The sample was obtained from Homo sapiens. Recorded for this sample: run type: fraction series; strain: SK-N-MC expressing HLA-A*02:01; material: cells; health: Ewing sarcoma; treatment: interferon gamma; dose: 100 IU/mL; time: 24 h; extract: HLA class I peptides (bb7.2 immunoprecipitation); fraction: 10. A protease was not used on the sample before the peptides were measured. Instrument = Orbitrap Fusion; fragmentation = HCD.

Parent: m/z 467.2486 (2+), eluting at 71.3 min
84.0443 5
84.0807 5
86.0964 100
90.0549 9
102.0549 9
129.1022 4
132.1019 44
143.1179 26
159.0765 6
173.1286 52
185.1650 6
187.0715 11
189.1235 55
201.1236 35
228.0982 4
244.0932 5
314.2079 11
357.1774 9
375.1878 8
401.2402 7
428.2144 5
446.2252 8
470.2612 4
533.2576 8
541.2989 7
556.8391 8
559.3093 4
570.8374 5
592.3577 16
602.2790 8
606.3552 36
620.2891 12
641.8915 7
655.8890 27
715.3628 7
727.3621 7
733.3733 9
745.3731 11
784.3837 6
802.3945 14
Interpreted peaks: y1 +L at 132.1019, y2 +G at 189.1235, y4 +GE at 375.1878, y5 +A at 446.2252, y6 +S at 533.2576, y7 +S at 620.2891, y8 +I at 733.3733, b2 +SL at 201.1236, b3 +I at 314.2079, b4 +S at 401.2402, b6 +SA at 559.3093, b8 +GE at 745.3731, b9 +G at 802.3945, y4-H2O at 357.1774, y5-H2O at 428.2144, y7-H2O at 602.2790, y8-H2O at 715.3628, b5-H2O at 470.2612, b6-H2O at 541.2989, b8-H2O at 727.3621, b9-H2O at 784.3837, a2 at 173.1286, internal SA at 159.0765, internal GE at 187.0715, internal GEG at 244.0932, imm E-H2O at 84.0443, imm L/I at 86.0964, imm E at 102.0549
Hits: {"SLISSAGEGL": "99%"}
Formula: C39H68N10O16; Theoretical neutral mass: 932.4815 Da; Explained intensity: 75%; Cleavages seen: 7 of 9; Organism: Homo sapiens